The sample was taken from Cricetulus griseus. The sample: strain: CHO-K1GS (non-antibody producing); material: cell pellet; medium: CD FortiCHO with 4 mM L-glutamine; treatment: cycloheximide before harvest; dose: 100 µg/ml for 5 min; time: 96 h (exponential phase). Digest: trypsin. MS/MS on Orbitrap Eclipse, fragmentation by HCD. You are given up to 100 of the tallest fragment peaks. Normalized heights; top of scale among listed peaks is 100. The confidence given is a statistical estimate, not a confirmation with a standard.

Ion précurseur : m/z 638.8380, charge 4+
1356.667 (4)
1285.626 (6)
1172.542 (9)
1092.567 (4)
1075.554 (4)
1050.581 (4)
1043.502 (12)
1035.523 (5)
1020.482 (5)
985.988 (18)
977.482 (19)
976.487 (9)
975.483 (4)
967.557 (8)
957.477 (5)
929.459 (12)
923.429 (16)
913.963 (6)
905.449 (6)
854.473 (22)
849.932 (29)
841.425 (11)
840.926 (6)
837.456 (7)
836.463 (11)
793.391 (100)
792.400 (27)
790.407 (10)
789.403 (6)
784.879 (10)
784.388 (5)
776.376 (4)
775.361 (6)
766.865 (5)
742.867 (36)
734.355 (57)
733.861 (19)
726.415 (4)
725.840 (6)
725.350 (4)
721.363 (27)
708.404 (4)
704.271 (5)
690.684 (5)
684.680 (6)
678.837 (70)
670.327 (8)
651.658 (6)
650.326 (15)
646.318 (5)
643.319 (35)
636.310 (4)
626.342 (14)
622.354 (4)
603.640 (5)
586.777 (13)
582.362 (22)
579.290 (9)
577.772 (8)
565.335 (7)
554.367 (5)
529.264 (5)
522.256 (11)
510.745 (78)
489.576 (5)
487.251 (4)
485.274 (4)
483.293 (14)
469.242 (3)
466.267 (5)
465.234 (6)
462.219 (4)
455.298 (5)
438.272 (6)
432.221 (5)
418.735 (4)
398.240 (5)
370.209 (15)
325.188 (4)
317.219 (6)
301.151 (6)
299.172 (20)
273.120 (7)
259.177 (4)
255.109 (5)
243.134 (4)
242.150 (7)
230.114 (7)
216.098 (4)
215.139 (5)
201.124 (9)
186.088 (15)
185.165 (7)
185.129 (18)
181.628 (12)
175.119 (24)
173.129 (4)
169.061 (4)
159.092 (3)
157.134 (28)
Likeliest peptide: ALGQLVGSQLTQALENHAAAFQER (very strong, 99%)
Modified residues: none; Elemental formula: C110H178N34O36; Measured neutral mass: 2551.323 Da; Stretches of unproven order: A1-L2, Q22-E23
Peak identities:
m/z 175.119: y1 +R
m/z 432.221: y3 +QE
m/z 579.290: y4 +F
m/z 650.326: y5 +A
m/z 721.363: y6 +A
m/z 792.400: y7 +A
m/z 929.459: y8 +H
m/z 465.234: y8^2
m/z 1043.502: y9 +N
m/z 522.256: y9^2
m/z 1172.542: y10 +E
m/z 586.777: y10^2
m/z 1285.626: y11 +L
m/z 643.319: y11^2
m/z 1356.667: y12 +A
m/z 678.837: y12^2
m/z 742.867: y13^2 +Q
m/z 793.391: y14^2 +T
m/z 529.264: y14^3
m/z 849.932: y15^2 +L
m/z 913.963: y16^2 +Q
m/z 957.477: y17^2 +S
m/z 985.988: y18^2 +G
m/z 1035.523: y19^2 +V
m/z 690.684: y19^3
m/z 185.129: b2 +AL
m/z 242.150: b3 +G
m/z 370.209: b4 +Q
m/z 483.293: b5 +L
m/z 582.362: b6 +V
m/z 726.415: b8 +GS
m/z 854.473: b9 +Q
m/z 967.557: b10 +L
m/z 577.772: y10-H2O^2
m/z 670.327: y12-NH3^2
m/z 733.861: y13-H2O^2
m/z 734.355: y13-NH3^2
m/z 784.388: y14-H2O^2
m/z 784.879: y14-NH3^2
m/z 840.926: y15-H2O^2
m/z 841.425: y15-NH3^2
m/z 905.449: y16-NH3^2
m/z 977.482: y18-NH3^2
m/z 466.267: b5-NH3
m/z 565.335: b6-NH3
m/z 622.354: b7-NH3
m/z 708.404: b8-H2O
m/z 836.463: b9-H2O
m/z 157.134: a2
m/z 455.298: a5
m/z 554.367: a6
m/z 186.088: internal-GQ
m/z 215.139: internal-LT
m/z 216.098: internal-SQ
m/z 230.114: internal-TQ
m/z 243.134: internal-LE
m/z 255.109: internal-GSQ-H2O
m/z 273.120: internal-GSQ
m/z 299.172: internal-LGQ
m/z 301.151: internal-TQA
m/z 398.240: internal-GQLV